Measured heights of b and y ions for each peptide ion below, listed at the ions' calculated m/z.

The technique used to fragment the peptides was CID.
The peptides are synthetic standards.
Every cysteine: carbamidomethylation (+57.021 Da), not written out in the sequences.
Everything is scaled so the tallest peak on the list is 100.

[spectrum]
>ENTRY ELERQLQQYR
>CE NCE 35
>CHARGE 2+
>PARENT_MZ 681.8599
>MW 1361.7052
Mass | intensity | assignment
243.134 | 2 | b2
328.672 | 1 | b5^2
338.182 | 10 | y2
354.195 | 4 | y5^2
372.177 | 1 | b3
385.214 | 1 | b6^2
449.243 | 5 | b7^2
466.241 | 16 | y3
496.275 | 82 | y7^2
513.272 | 3 | b8^2
528.278 | 9 | b4
560.797 | 7 | y8^2
594.299 | 22 | y4
617.339 | 100 | y9^2
656.336 | 8 | b5
707.383 | 23 | y5
769.420 | 13 | b6
835.442 | 26 | y6
897.479 | 22 | b7
991.543 | 1 | y7
1025.537 | 19 | b8
1120.586 | 1 | y8
1188.601 | 22 | b9
1233.670 | 1 | y9

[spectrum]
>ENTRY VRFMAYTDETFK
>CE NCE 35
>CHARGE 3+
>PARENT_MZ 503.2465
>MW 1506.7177
Mass | intensity | assignment
147.113 | 1 | y1
198.118 | 1 | y3^2
202.126 | 1 | b3^2
256.177 | 3 | b2
267.646 | 3 | b4^2
294.181 | 6 | y2
303.165 | 34 | b5^2
320.153 | 4 | y5^2
370.677 | 100 | y6^2
384.697 | 80 | b6^2
395.229 | 61 | y3
403.245 | 10 | b3
435.221 | 66 | b7^2
452.208 | 80 | y7^2
487.727 | 10 | y8^2
492.734 | 14 | b8^2
524.271 | 19 | y4
534.286 | 41 | b4
553.247 | 2 | y9^2
557.255 | 7 | b9^2
605.323 | 94 | b5
607.779 | 9 | b10^2
626.781 | 1 | y10^2
639.298 | 65 | y5
681.313 | 15 | b11^2
704.832 | 2 | y11^2
740.346 | 90 | y6
768.386 | 30 | b6
869.434 | 2 | b7
903.409 | 17 | y7
974.447 | 2 | y8
984.461 | 1 | b8
1113.503 | 1 | b9
1214.551 | 1 | b10

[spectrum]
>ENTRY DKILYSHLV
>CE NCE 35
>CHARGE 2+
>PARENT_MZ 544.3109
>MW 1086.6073
Mass | intensity | assignment
228.134 | 1 | y4^2
231.170 | 7 | y2
244.129 | 25 | b2
317.184 | 1 | b5^2
357.213 | 40 | b3
360.700 | 1 | b6^2
366.208 | 1 | y6^2
368.229 | 9 | y3
429.229 | 31 | b7^2
455.261 | 32 | y4
470.297 | 35 | b4
485.771 | 85 | b8^2
486.797 | 43 | y8^2
618.325 | 60 | y5
633.361 | 24 | b5
720.393 | 5 | b6
731.409 | 100 | y6
844.493 | 79 | y7
857.452 | 34 | b7
970.536 | 2 | b8
972.588 | 1 | y8

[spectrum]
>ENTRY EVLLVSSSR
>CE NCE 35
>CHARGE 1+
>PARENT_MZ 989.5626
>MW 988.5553
Mass | intensity | assignment
342.202 | 23 | b3
349.183 | 4 | y3
436.215 | 13 | y4
455.286 | 33 | b4
535.283 | 8 | y5
554.355 | 17 | b5
641.387 | 4 | b6
648.367 | 8 | y6
728.419 | 3 | b7
761.452 | 10 | y7
815.451 | 7 | b8
860.520 | 100 | y8

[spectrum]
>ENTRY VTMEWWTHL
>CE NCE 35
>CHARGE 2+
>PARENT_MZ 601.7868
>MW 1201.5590
Mass | intensity | assignment
201.123 | 18 | b2
269.161 | 18 | y2
332.164 | 2 | b3
370.208 | 25 | y3
436.208 | 1 | y6^2
461.206 | 31 | b4
501.729 | 77 | y7^2
536.239 | 44 | b8^2
552.253 | 21 | y8^2
556.288 | 72 | y4
647.286 | 24 | b5
742.367 | 82 | y5
833.365 | 12 | b6
871.410 | 49 | y6
934.413 | 6 | b7
1002.450 | 100 | y7
1071.472 | 5 | b8
1103.498 | 13 | y8

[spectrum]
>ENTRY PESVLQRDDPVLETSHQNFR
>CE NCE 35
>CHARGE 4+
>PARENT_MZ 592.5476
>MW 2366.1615
Mass | intensity | assignment
175.119 | 1 | y1
227.103 | 17 | b2
234.454 | 1 | y5^3
263.465 | 1 | y6^3
282.648 | 1 | y4^2
297.147 | 1 | y7^3
314.135 | 6 | b3
322.187 | 3 | y2
340.162 | 1 | y8^3
351.178 | 6 | y5^2
377.856 | 1 | y9^3
394.694 | 7 | y6^2
405.727 | 3 | b7^2
413.203 | 4 | b4
436.230 | 9 | y3
443.230 | 7 | y11^3
445.217 | 14 | y7^2
463.241 | 5 | b8^2
481.572 | 1 | y12^3
520.754 | 49 | b9^2
526.287 | 5 | b5
564.289 | 21 | y4
566.281 | 13 | y9^2
571.948 | 9 | y14^3
614.634 | 9 | y15^3
615.815 | 6 | y10^2
618.815 | 7 | b11^2
644.653 | 4 | b17^3
652.329 | 26 | y16^3
654.346 | 3 | b6
664.341 | 100 | y11^2
675.357 | 4 | b12^2
685.352 | 17 | y17^3
701.348 | 13 | y5
731.691 | 4 | b19^3
739.878 | 7 | b13^2
757.377 | 24 | y19^3
779.368 | 4 | y13^2
788.380 | 13 | y6
790.402 | 4 | b14^2
810.447 | 4 | b7
833.918 | 1 | b15^2
857.419 | 1 | y14^2
889.427 | 7 | y7
902.447 | 3 | b16^2
921.448 | 1 | y15^2
925.474 | 3 | b8
966.477 | 1 | b17^2
977.990 | 2 | y16^2
1018.470 | 3 | y8
1023.498 | 1 | b18^2
1027.524 | 1 | y17^2
1040.501 | 3 | b9
1131.554 | 3 | y9
1137.553 | 1 | b10
1230.623 | 1 | y10
1236.622 | 1 | b11
1327.675 | 1 | y11
1442.702 | 1 | y12
1478.749 | 1 | b13

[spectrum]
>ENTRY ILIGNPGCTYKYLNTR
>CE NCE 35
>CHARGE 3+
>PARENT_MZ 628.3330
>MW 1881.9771
Mass | intensity | assignment
195.608 | 1 | y3^2
227.175 | 18 | b2
252.150 | 1 | y4^2
276.167 | 1 | y2
340.259 | 4 | b3
390.210 | 1 | y3
397.281 | 2 | b4
479.261 | 1 | y7^2
503.294 | 1 | y4
511.324 | 4 | b5
529.785 | 2 | y8^2
608.377 | 3 | b6
609.321 | 13 | b11^2
638.311 | 1 | y10^2
665.398 | 1 | b7
666.357 | 1 | y5
686.838 | 22 | y11^2
743.859 | 10 | y12^2
747.395 | 1 | b13^2
772.370 | 100 | y13^2
794.452 | 1 | y6
804.416 | 1 | b14^2
825.429 | 1 | b8
885.454 | 17 | y15^2
926.476 | 1 | b9
957.515 | 1 | y7
1058.563 | 1 | y8
1089.540 | 1 | b10
1217.635 | 1 | b11
1218.594 | 1 | y9
1275.615 | 1 | y10
1380.698 | 1 | b12

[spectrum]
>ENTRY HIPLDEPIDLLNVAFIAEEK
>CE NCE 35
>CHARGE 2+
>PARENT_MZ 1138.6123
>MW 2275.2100
Mass | intensity | assignment
405.198 | 1 | y3
461.287 | 1 | b4
476.235 | 4 | y4
567.314 | 1 | y10^2
572.306 | 2 | b10^2
576.314 | 2 | b5
589.319 | 2 | y5
685.869 | 1 | b12^2
705.357 | 7 | b6
735.404 | 2 | b13^2
736.388 | 7 | y6
770.922 | 3 | b14^2
786.438 | 4 | y14^2
802.409 | 2 | b7
807.425 | 13 | y7
844.456 | 1 | b15^2
850.959 | 7 | y15^2
906.493 | 4 | y8
908.472 | 1 | y16^2
915.493 | 3 | b8
936.517 | 4 | b17^2
965.014 | 3 | y17^2
1001.038 | 4 | b18^2
1013.541 | 100 | y18^2
1020.536 | 8 | y9
1030.520 | 12 | b9
1065.560 | 8 | b19^2
1143.604 | 1 | b10
1246.704 | 10 | y11
1256.688 | 3 | b11
1361.731 | 5 | y12
1370.731 | 1 | b12
1469.800 | 5 | b13
1474.815 | 5 | y13
1540.837 | 5 | b14
1571.868 | 25 | y14
1687.905 | 2 | b15
1700.911 | 9 | y15
1800.990 | 3 | b16
1815.938 | 2 | y16
1872.027 | 2 | b17